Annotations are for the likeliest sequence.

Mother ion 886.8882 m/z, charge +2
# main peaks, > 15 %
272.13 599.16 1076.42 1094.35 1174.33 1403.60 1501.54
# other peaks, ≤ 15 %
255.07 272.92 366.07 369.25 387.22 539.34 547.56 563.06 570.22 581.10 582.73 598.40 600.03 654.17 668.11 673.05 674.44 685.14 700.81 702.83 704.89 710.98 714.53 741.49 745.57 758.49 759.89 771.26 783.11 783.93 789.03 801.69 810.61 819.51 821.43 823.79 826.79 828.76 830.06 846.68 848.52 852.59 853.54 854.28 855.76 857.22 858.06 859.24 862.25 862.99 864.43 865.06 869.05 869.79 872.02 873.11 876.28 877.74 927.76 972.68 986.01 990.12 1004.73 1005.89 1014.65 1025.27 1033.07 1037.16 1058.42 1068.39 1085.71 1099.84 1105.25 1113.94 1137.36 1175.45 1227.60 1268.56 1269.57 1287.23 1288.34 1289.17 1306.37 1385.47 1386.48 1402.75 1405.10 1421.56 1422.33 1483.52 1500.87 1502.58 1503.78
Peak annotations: 272.13 y2 +PR, 387.22 y3 +D, 599.16 y5 +PD, 1105.25 y9, 668.11 b3 +(+229.16)-S(+79.97)RD, 783.11 b4 +D, 1174.33 b7 +LYD, 1386.48 b9 +PD, 1501.54 b10 +D, 581.10 y5-H2O, 859.24 y7-H2O, 570.22 b3-H3PO4, 685.14 b4-H3PO4, 1076.42 b7-H3PO4, 1288.34 b9-H3PO4, 1403.60 b10-H3PO4, 1483.52 b10-H2O, 877.74 precursor-H2O²⁺, 600.03 y5 M+1, 1175.45 b7 M+1, 1289.17 b9-H3PO4 M+1, 1502.58 b10 M+1
What it could be:
#1 (+229.16)-S(+79.97)RDDLYDPDDPR (confidence 0.99)
Modified residues: a TMT 6/10/11-plex tag on the N-terminus and phosphorylation on S1
Theoretical neutral mass: 1771.7617 Da
Precursor mass error: +0.1 ppm
Share of listed intensity explained: 65%
Neutral mass: 1771.762 Da
Order not shown by the fragments: S1-D3, L5-D7, P8-D9, P11-R12

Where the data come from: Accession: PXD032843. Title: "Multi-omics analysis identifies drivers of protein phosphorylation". Sample origin: Mus musculus. Enzymatic digestion was performed using trypsin. Fragmentation used: CID. MS2 resolution: low (0.5 m/z tolerance).